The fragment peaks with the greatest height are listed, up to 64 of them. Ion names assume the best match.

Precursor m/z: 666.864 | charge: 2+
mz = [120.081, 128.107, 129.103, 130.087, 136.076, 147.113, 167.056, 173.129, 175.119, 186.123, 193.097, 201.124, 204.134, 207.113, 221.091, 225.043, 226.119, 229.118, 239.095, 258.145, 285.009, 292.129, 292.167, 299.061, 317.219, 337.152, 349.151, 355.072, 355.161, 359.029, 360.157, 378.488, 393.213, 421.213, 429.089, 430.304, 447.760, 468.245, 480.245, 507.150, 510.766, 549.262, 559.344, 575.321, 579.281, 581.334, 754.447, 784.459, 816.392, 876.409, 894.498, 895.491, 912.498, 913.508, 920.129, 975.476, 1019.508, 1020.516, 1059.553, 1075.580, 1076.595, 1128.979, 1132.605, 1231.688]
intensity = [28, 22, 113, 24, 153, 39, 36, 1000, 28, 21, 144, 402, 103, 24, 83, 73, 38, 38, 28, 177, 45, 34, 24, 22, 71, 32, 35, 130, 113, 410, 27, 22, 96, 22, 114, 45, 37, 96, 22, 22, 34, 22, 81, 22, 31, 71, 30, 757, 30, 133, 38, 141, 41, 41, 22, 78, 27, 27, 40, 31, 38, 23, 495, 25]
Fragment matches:
* 147.11 = y1
* 204.13 = y2
* 317.22 = y3
* 430.30 = y4
* 559.34 = y5
* 784.46 = y7
* 1075.58 = y9
* 1132.61 = y10
* 1231.69 = y11
* 201.12 = b2
* 258.15 = b3
* 421.21 = b4
* 549.26 = b5
* 129.10 = y1-H2O
* 130.09 = y1-NH3
* 186.12 = y2-H2O
* 894.50 = y8-H2O
* 895.49 = y8-NH3
* 447.76 = y8-H2O++
* 173.13 = a2
* 393.21 = a4
* 193.10 = int GY-CO
* 221.09 = int GY
* 226.12 = int QP
* 292.13 = int YQ
* 337.15 = int PQE-H2O
* 349.15 = int GYQ
* 355.16 = int PQE
* 468.25 = int PQEL
* 581.33 = int PQELL
* 136.08 = imm(Y)
Hits:
#1 TVGYQPQELLGK	very strong, 99%
Molecular formula: C60H97N15O19 | Matched intensity: 72% | From protein: Aryl hydrocarbon receptor nuclear translocator (ARNT, P27540) | Protein's organism: Homo sapiens | Neutral mass: 1331.713 Da | Order not fixed by the main ion series: P6-Q7

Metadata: organism=Homo sapiens. The experiment used HCD for fragmentation.